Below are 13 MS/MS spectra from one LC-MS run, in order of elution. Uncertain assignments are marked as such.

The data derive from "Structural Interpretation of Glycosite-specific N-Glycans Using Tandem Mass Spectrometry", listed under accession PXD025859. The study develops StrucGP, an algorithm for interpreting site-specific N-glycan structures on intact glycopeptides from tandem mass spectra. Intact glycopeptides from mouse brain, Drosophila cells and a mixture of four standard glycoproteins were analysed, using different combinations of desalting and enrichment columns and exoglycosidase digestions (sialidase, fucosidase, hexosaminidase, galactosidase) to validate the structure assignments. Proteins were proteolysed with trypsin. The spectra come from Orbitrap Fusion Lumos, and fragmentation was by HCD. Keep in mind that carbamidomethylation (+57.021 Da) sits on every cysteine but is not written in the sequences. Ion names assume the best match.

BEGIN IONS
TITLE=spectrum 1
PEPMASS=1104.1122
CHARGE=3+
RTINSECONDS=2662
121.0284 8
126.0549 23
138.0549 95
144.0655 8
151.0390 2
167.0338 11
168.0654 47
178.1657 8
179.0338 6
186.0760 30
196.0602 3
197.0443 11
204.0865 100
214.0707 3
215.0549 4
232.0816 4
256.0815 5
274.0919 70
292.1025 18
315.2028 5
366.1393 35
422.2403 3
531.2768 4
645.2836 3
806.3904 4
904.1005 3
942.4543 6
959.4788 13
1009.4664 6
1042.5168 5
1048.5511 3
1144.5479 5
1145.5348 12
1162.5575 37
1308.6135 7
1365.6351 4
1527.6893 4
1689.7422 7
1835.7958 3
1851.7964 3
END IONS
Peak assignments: {"315.20": "y3", "531.28": "y5", "645.28": "b6", "138.05": "ox HexNAc fragment", "144.07": "ox HexNAc fragment", "168.07": "ox HexNAc-2H2O", "186.08": "ox HexNAc-H2O", "204.09": "ox HexNAc", "274.09": "ox NeuAc-H2O", "292.10": "ox NeuAc", "366.14": "ox HexHexNAc", "959.48": "Y0", "1162.56": "Y1", "1308.61": "Y1+Fuc", "1365.64": "Y2", "1527.69": "Y3", "1689.74": "Y4", "1851.80": "Y5"}
Possible peptides:
1) QSN(HexNAc4Hex5Fuc1NeuAc2)VSEPAK (90%)
PTMs: an N-glycan of composition HexNAc4Hex5Fuc1NeuAc2 on N3 | Chemical formula: C129H212N18O81

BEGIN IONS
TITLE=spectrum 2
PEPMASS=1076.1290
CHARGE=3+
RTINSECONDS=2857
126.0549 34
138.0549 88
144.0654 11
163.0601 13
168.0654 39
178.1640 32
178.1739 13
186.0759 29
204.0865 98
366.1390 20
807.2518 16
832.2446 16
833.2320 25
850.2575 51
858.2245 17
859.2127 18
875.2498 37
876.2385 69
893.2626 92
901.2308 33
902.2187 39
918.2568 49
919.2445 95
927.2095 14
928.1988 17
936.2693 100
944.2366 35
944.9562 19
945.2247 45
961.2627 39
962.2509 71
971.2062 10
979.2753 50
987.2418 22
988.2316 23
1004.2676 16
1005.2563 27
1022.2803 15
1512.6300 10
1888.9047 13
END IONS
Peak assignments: nothing assigned
Possible peptides: no reliable match

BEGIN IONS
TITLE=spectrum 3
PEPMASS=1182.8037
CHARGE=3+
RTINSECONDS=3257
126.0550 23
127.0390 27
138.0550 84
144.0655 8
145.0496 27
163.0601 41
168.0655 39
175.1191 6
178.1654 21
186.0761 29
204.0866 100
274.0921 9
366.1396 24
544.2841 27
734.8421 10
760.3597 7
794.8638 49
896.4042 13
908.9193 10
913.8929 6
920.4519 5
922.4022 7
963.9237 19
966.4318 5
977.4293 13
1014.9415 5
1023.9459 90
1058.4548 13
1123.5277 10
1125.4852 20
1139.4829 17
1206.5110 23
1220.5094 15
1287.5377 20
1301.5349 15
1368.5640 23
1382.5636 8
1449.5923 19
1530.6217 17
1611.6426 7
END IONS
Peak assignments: {"175.12": "y1", "544.28": "y5", "760.36": "y7", "138.06": "ox HexNAc fragment", "144.07": "ox HexNAc fragment", "168.07": "ox HexNAc-2H2O", "186.08": "ox HexNAc-H2O", "204.09": "ox HexNAc", "366.14": "ox HexHexNAc", "922.40": "Y0++", "1023.95": "Y1++", "1125.49": "Y2++", "1206.51": "Y3++", "1287.54": "Y4++", "1368.56": "Y5++"}
Possible peptides:
1) DDLDPERNESEPGSQR with an N-glycan of about 1703 Da, composition not settled (90%)

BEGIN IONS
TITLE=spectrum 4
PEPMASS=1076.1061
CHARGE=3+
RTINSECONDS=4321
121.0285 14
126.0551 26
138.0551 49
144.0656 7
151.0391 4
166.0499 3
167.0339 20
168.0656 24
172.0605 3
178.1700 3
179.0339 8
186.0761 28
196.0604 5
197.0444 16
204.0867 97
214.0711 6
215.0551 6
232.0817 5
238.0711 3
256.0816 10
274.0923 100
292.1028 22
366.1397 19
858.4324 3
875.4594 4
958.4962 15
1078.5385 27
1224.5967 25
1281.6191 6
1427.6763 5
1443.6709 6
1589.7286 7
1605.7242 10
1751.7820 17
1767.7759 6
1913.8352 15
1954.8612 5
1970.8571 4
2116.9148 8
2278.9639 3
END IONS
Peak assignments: nothing assigned
Possible peptides: unassigned

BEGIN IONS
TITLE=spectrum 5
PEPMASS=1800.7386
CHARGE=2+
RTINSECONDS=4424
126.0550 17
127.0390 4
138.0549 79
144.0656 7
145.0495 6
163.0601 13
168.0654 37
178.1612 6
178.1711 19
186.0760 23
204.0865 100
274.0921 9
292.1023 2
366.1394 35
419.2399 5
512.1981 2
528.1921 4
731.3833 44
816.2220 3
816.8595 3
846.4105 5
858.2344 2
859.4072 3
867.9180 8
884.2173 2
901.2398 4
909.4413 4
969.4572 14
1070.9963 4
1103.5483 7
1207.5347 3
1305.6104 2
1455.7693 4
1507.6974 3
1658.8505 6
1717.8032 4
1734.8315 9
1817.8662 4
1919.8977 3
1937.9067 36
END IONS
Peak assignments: {"419.24": "y3", "731.38": "y6", "846.41": "y7", "1103.55": "y9", "1305.61": "y11", "1507.70": "y13", "138.05": "ox HexNAc fragment", "144.07": "ox HexNAc fragment", "168.07": "ox HexNAc-2H2O", "186.08": "ox HexNAc-H2O", "204.09": "ox HexNAc", "366.14": "ox HexHexNAc", "528.19": "ox Hex2HexNAc", "867.92": "Y0++", "969.46": "Y1++", "1071.00": "Y2++", "1734.83": "Y0", "1937.91": "Y1"}
Possible peptides:
1) INTTSDEKDPTNPFR carrying about 1865 Da of N-glycan of unsettled composition, taking the precursor as the M+1 isotope peak (90%)

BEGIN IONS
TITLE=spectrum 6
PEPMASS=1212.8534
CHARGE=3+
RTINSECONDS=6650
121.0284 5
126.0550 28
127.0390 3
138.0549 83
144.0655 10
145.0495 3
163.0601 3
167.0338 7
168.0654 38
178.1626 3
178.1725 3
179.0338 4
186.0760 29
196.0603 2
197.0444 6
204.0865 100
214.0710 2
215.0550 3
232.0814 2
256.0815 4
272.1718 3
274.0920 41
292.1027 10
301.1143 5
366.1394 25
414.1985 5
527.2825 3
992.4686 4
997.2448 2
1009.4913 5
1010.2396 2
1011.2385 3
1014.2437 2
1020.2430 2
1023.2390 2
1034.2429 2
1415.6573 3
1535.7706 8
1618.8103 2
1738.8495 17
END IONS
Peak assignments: {"1009.49": "y9", "301.11": "b3", "414.20": "b4", "527.28": "b5", "992.47": "y9-NH3", "138.05": "ox HexNAc fragment", "144.07": "ox HexNAc fragment", "168.07": "ox HexNAc-2H2O", "186.08": "ox HexNAc-H2O", "204.09": "ox HexNAc", "274.09": "ox NeuAc-H2O", "292.10": "ox NeuAc", "366.14": "ox HexHexNAc", "1535.77": "Y0", "1738.85": "Y1"}
Possible peptides:
1) DGQLLPSSN(HexNAc5Hex4Fuc1NeuAc1)YSNIK (90%)
PTMs: an N-glycan of composition HexNAc5Hex4Fuc1NeuAc1 on N9 | Chemical formula: C147H238N24O81

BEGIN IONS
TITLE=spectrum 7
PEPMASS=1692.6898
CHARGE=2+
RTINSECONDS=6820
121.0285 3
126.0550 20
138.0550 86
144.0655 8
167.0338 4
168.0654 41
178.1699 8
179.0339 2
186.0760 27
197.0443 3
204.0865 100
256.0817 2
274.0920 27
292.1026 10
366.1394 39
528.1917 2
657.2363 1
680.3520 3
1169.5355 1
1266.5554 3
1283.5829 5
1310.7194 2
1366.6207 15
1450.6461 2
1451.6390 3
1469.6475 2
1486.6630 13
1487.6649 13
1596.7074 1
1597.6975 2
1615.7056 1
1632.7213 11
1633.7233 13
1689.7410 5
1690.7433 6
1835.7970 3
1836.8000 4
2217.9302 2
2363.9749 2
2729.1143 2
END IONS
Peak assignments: {"680.35": "y5", "1169.54": "y10", "138.06": "ox HexNAc fragment", "144.07": "ox HexNAc fragment", "168.07": "ox HexNAc-2H2O", "186.08": "ox HexNAc-H2O", "204.09": "ox HexNAc", "274.09": "ox NeuAc-H2O", "292.10": "ox NeuAc", "366.14": "ox HexHexNAc", "528.19": "ox Hex2HexNAc", "657.24": "ox HexHexNAcNeuAc", "1283.58": "Y0", "1486.66": "Y1", "1632.72": "Y1+Fuc", "1689.74": "Y2", "1835.80": "Y2+Fuc", "1487.66": "Y1 M+1", "1633.72": "Y1+Fuc M+1", "1690.74": "Y2 M+1", "1836.80": "Y2+Fuc M+1"}
Possible peptides:
1) NATGMEVGWYR, glycosylated (about 2101 Da of glycan, composition uncertain) (90%)

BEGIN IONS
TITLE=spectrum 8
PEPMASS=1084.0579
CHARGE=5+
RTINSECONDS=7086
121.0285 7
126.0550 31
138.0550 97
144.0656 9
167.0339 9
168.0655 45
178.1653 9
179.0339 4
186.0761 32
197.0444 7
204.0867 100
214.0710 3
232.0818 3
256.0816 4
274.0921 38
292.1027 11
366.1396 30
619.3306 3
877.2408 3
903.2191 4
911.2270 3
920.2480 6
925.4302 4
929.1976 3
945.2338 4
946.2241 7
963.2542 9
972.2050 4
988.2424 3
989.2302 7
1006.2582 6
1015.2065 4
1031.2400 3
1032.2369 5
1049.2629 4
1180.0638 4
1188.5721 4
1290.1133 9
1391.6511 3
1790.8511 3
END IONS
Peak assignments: nothing assigned
Possible peptides: no peptide assigned

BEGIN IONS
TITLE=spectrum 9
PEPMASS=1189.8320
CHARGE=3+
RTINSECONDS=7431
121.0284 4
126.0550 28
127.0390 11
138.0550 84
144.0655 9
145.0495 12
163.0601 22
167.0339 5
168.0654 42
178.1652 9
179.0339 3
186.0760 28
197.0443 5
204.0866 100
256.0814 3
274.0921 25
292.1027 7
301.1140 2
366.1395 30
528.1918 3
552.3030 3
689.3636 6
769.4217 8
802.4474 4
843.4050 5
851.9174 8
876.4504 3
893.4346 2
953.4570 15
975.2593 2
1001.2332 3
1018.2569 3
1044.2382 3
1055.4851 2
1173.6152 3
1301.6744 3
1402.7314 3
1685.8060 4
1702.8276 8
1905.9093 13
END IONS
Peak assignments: {"552.30": "y4", "689.36": "y5", "802.45": "y6", "1173.62": "y9", "1301.67": "y10", "1402.73": "y11", "301.11": "b3", "138.06": "ox HexNAc fragment", "144.07": "ox HexNAc fragment", "168.07": "ox HexNAc-2H2O", "186.08": "ox HexNAc-H2O", "204.09": "ox HexNAc", "366.14": "ox HexHexNAc", "528.19": "ox Hex2HexNAc", "851.92": "Y0++", "953.46": "Y1++", "1702.83": "Y0", "1905.91": "Y1"}
Possible peptides:
1) DNATQEEILHYLEK with an N-glycan of about 1865 Da, composition not settled (90%)

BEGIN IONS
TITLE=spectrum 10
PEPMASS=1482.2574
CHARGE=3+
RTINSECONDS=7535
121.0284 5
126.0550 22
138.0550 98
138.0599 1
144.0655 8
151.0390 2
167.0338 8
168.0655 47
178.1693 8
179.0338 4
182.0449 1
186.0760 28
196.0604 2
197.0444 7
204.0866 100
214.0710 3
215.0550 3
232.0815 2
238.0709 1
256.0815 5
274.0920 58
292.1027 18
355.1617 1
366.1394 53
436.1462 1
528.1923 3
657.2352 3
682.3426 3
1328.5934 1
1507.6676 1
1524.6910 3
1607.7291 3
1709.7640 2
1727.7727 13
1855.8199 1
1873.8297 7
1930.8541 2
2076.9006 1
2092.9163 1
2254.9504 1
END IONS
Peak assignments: nothing assigned
Possible peptides: unidentified

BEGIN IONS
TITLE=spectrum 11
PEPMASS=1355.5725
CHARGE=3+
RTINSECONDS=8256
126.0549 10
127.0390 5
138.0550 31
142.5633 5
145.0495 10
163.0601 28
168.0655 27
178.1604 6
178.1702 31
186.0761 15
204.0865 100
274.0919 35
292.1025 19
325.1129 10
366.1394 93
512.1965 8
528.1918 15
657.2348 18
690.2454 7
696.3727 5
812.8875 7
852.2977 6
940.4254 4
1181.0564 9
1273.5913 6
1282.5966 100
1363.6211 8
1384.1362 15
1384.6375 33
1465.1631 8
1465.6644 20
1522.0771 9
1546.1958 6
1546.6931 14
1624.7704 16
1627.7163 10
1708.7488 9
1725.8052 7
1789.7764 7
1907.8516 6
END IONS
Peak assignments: nothing assigned
Possible peptides: not identified

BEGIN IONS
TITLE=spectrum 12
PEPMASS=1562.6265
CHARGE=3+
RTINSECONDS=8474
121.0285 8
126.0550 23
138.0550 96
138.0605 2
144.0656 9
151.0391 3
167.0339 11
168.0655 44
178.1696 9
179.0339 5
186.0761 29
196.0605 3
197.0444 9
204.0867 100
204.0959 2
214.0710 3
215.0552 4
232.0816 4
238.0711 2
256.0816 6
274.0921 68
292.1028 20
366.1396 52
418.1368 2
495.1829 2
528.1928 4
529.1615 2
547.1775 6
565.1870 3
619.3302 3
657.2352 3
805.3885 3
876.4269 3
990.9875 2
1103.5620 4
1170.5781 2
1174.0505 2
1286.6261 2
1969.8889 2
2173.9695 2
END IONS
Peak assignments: nothing assigned
Possible peptides: no peptide assigned

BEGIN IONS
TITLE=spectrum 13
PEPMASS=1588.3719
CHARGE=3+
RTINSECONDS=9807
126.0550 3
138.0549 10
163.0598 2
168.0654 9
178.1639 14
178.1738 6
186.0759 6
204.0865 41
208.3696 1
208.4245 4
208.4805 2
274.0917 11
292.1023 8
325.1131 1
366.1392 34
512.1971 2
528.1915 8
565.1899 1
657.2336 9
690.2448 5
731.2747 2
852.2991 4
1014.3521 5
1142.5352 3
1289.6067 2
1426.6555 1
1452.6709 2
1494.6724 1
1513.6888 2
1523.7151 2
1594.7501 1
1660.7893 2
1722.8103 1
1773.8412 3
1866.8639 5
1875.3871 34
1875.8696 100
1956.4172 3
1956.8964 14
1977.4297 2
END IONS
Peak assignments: nothing assigned
Possible peptides: no confident match